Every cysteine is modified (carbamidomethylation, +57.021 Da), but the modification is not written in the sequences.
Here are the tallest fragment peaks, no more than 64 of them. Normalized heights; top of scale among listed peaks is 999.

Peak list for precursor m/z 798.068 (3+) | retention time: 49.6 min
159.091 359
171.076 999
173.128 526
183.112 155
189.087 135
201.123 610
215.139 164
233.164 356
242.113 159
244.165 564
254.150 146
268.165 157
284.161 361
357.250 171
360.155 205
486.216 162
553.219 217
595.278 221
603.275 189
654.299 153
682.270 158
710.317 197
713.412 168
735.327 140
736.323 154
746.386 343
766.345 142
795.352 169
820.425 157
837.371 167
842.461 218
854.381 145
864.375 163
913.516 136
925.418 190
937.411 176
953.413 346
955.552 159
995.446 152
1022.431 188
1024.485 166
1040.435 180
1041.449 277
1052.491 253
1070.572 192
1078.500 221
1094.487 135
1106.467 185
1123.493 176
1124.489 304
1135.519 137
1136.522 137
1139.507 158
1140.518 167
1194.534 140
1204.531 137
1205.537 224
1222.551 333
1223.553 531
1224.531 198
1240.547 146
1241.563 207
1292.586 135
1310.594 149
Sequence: LFNTEKEESPFDLEDIQLPK (good)
Monoisotopic mass: 2391.1846 Da; Explained intensity: 14%; Bonds covered: 7 of 19; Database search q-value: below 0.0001; Source protein: Protein COS8 (COS8, P38723); Measured neutral mass: 2391.182 Da; Residues whose order the peaks leave open: L1-S9, P10-F11, D15-Q17, P19-K20
Assigned peaks: a2 233.164, y2 244.165, y3 357.250, y6 713.412, y7 842.461, y8 955.552, y9 1070.572, b9 1078.500

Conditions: Sample origin: Saccharomyces cerevisiae. Enzymatic digestion was performed using trypsin.